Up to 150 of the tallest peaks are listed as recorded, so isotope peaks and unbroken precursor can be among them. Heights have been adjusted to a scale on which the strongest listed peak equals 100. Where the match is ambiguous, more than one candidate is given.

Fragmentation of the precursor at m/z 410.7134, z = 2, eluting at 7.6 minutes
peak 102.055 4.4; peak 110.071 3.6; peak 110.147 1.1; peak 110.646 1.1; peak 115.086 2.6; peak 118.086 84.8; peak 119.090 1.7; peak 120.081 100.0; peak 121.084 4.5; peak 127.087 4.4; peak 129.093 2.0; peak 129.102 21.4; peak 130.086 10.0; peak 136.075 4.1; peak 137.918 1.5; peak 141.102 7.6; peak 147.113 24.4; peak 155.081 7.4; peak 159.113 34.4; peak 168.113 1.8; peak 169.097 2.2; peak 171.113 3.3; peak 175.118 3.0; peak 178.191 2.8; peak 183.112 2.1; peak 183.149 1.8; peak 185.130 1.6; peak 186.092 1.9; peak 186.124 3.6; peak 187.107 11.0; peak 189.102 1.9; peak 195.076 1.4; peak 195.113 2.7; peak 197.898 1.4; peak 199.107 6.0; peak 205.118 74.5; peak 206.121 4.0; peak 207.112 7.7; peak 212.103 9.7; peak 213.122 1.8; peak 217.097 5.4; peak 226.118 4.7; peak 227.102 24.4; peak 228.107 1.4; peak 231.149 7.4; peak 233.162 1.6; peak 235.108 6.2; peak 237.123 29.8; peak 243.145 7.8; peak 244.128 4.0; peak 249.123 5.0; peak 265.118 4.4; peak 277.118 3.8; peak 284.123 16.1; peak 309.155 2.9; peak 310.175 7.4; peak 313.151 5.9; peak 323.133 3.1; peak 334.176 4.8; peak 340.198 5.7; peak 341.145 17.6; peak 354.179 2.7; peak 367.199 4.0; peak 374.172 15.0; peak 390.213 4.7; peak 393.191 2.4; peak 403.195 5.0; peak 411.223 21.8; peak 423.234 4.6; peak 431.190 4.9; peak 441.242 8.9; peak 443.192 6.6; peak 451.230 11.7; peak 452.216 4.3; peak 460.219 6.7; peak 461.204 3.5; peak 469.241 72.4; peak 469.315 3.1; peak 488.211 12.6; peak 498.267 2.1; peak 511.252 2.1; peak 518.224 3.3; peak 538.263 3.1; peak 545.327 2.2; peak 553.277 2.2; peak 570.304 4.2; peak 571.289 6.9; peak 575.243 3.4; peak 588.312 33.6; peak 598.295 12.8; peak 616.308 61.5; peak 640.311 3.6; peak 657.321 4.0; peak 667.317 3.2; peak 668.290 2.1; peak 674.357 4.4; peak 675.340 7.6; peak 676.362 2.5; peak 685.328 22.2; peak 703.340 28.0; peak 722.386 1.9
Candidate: KGGPEFSV
Chance of being right: 0.99
Mods: none | Formula: C37H57N9O12 | Calculated monoisotopic mass: 819.4127 Da | Order taken from the database: K1-G2
Peaks accounted for:
102.055,immonium E
118.086,y1
119.090,y1 iso1
120.081,immonium F
121.084,immonium F iso1
127.087,GP-CO internal
155.081,GP internal
168.113,b2-H2O
169.097,b2-NH3
186.124,b2
187.107,y2-H2O
199.107,PE-CO internal
205.118,y2
206.121,y2 iso1
207.112,FS-CO internal
212.103,GGP internal
217.097,FS-H2O internal
226.118,b3-NH3
227.102,PE internal
228.107,PE internal iso1
235.108,FS internal
243.145,b3
249.123,EF-CO internal
277.118,EF internal
284.123,GPE internal
334.176,y3-H2O
340.198,b4
341.145,GGPE internal
374.172,PEF internal
431.190,GPEF internal
441.242,a5
451.230,b5-H2O
452.216,b5-NH3
461.204,PEFS internal
469.241,b5
588.312,a6
598.295,b6-H2O
616.308,b6
685.328,b7-H2O
703.340,b7

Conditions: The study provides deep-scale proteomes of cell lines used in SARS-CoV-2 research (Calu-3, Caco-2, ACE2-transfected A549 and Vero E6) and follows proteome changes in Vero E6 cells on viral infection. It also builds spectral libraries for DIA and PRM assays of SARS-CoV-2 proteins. Proteins were cut into peptides with trypsin. Instrument: Orbitrap Fusion Lumos.